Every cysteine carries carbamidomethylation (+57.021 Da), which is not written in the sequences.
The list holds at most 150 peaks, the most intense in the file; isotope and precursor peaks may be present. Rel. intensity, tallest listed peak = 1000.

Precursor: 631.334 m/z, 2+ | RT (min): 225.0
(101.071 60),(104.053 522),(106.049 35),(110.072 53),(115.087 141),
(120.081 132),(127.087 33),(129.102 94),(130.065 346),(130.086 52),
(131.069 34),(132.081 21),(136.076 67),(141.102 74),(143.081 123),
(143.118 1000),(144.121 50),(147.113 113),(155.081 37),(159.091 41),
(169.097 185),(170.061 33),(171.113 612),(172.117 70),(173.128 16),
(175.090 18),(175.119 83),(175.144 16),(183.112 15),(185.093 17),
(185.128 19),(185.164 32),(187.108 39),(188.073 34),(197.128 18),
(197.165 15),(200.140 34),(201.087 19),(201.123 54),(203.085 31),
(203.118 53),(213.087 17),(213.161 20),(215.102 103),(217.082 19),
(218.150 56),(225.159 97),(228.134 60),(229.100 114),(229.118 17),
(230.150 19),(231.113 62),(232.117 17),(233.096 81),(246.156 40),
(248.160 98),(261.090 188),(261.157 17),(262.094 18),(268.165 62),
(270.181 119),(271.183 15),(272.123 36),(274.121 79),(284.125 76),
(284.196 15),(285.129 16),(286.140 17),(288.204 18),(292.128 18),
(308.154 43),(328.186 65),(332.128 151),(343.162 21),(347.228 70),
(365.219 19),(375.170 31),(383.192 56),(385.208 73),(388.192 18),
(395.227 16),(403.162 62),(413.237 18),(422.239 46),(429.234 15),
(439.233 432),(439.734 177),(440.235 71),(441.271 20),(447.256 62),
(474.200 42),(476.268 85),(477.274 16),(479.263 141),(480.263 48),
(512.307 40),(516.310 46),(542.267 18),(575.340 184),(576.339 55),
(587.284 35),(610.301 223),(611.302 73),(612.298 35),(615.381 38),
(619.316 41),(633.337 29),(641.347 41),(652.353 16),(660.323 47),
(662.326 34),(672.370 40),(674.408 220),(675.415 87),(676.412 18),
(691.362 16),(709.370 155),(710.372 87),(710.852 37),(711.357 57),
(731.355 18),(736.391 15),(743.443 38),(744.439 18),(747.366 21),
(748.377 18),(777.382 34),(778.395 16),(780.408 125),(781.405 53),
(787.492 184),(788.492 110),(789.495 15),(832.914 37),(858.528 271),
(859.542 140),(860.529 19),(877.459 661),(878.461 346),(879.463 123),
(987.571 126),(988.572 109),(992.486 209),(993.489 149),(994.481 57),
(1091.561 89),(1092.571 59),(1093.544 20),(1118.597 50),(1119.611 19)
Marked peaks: 147.11 y1 +K | 218.15 y2 +A | 365.22 y3 +F | 422.24 y4 +G | 479.26 y5 +G | 610.30 y6 +M | 709.37 y7 +V | 780.41 y8 +A | 877.46 y9 +P | 439.23 y9(2+) | 992.49 y10 +D | 1091.56 y11 +V | 171.11 b2 +GI | 270.18 b3 +V | 385.21 b4 +D | 129.10 y1-18 | 130.09 y1-17 | 200.14 y2-18 | 201.12 y2-17 | 143.12 a2 | 141.10 internal PA-28 | 169.10 internal PA | 185.09 internal DP-28 | 185.16 internal IV-28 | 187.11 internal VD-28 | 213.09 internal DP | 213.16 internal IV | 215.10 internal VD | 268.17 internal PAV | 284.13 internal DPA | 328.19 internal IVD | 383.19 internal VDPA | 104.05 imm(M) | 120.08 imm(F) | 144.12 a2+i | 172.12 b2+i | 271.18 b3+i | 285.13 internal DPA+i | 439.73 y9(2+)+i | 440.24 y9(2+)+2i | 480.26 y5+i | 611.30 y6+i | 710.37 y7+i | 781.41 y8+i | 878.46 y9+i | 879.46 y9+2i | 993.49 y10+i | 1092.57 y11+i
Sequence: GIVDPAVMGGFAK, probability 99%
PTMs: none; Molecular formula: C57H92N14O16S; Bond coverage: 11 of 12; Precursor neutral mass: 1260.653 Da; Stretches of unproven order: G1-I2

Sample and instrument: Sample origin: Homo sapiens. Method development for a DNA pull-down combined with on-bead digestion and dimethyl labeling or label-free LC-MS/MS quantification to identify transcription factors binding specific DNA motifs. Pull-down conditions (digestion, detergent, extract and DNA amounts) are optimised with an SP1 motif, then applied to GATA1, RUNX1 and SP1 motifs in K562 cells, primary foreskin fibroblasts and PBMCs, alongside deep nuclear proteomes of K562 and PBMCs. Conditions of this sample: material: peripheral blood mononuclear cell nuclear extract; treatment: none (nuclear proteome); extract: nuclear extract, FASP digest; method: label-free, SAX fractionation; fraction: SAX pH 11. Note that fragmentation was by HCD.